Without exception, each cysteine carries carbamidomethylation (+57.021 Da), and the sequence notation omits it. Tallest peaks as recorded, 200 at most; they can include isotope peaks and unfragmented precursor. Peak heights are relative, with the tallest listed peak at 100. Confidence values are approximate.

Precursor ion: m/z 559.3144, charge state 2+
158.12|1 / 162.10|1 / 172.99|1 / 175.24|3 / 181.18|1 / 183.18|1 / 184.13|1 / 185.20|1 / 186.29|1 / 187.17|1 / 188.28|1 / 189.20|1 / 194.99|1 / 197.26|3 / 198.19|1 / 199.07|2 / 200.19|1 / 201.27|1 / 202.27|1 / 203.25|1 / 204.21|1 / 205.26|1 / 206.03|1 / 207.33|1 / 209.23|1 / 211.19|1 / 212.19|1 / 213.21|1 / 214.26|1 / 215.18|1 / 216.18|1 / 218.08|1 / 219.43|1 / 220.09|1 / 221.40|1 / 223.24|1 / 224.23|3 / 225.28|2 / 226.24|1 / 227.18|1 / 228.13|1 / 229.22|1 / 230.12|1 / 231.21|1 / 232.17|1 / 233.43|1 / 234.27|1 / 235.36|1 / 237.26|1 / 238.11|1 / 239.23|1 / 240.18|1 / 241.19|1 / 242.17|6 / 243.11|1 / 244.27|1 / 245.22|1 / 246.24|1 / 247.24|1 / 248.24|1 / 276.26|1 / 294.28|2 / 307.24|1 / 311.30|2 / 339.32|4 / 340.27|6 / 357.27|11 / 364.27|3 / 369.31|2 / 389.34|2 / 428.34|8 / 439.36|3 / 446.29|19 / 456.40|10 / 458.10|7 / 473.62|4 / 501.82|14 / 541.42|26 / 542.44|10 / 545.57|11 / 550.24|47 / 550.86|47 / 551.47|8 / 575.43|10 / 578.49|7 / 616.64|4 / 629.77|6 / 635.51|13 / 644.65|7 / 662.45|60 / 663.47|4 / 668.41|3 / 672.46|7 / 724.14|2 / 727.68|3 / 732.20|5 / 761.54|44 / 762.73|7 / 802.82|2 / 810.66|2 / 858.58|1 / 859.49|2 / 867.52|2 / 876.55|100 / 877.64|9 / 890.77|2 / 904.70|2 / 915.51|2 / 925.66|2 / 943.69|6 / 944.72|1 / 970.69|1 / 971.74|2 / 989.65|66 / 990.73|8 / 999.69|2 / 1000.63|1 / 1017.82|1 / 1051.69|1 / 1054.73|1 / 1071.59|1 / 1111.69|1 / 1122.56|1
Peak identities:
- 175.24: y1 +R
- 389.34: y3 +TI
- 446.29: y4 +G
- 575.43: y5 +E
- 662.45: y6 +S
- 761.54: y7 +V
- 876.55: y8 +D
- 989.65: y9 +L
- 242.17: b2 +KL
- 357.27: b3 +D
- 456.40: b4 +V
- 672.46: b6 +SE
- 943.69: b9 +GTI
- 971.74: y9-18
- 224.23: b2-18
- 339.32: b3-18
- 340.27: b3-17
- 439.36: b4-17
- 428.34: a4 or y4-18
- 550.24: precursor-18^2
- 663.47: y6 M+1
- 762.73: y7 M+1
- 877.64: y8 M+1
- 944.72: b9 M+1
- 990.73: y9 M+1
ID: KLDVSEGTIR, probability 0.99
Modifications: none
Chemical formula: C47H84N14O17
Precursor mass error: +0.3 ppm
Share of listed intensity explained: 65%
Bonds covered: 8 of 9
Source protein: Phage repressor (NWMN_1812, A0A0H3K9C9)
Position in protein: 24-33
Protein's organism: Staphylococcus aureus
Order not fixed by the main ion series: T8-I9

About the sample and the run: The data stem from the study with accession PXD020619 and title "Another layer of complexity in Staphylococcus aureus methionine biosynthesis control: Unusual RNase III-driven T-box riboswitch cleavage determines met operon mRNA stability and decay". The sample is from Staphylococcus aureus subsp. aureus str. Newman. For digestion, trypsin was used. Expect fragment mass errors of up to 0.5 m/z.